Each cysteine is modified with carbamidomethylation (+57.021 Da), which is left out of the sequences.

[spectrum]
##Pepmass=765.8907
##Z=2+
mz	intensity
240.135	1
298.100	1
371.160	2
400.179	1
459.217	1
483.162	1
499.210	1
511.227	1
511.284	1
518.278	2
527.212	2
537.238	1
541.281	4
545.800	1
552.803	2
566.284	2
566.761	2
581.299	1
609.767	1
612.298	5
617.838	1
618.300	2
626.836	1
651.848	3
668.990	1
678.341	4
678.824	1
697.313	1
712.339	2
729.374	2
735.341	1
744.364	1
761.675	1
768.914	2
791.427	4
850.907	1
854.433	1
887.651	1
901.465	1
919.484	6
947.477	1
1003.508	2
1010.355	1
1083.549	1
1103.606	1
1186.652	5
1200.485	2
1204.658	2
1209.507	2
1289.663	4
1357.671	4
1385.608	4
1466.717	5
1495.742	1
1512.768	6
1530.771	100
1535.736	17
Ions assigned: b6 499.210, y4 541.281, b7 612.298, y5 678.341, b13++ 678.824, y6 791.427, y7-H2O 901.465, y7 919.484, y9 1103.606, y11 1289.663, p 1530.771
Possible peptides:
- GPSGEAIQIHHQTR - highly likely, 90%
Mods: none; Elemental formula: C64H103N23O21; Error: -2.0 ppm; Bond coverage: 8 of 13; Protein match: GATOR1 complex protein DEPDC5 (Depdc5, P61460); Protein's organism: Mus musculus; Measured neutral mass: 1529.767 Da; Peptide ends: one end was not made by the enzyme; Order taken from the database: G1-S3, G4-E5, H11-T13

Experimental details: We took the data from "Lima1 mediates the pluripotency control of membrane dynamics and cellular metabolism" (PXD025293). Species: Mus musculus. Conditions of this sample: treatment: proximity-dependent biotinylation of Lima1 interactors; extract: anti-biotin antibody enrichment of biotinylated peptides. Peptides were generated by digestion with trypsin. The measurements were made on timsTOF Pro. Fragment peaks have been charge-reduced to 1+ wherever their charge could be determined.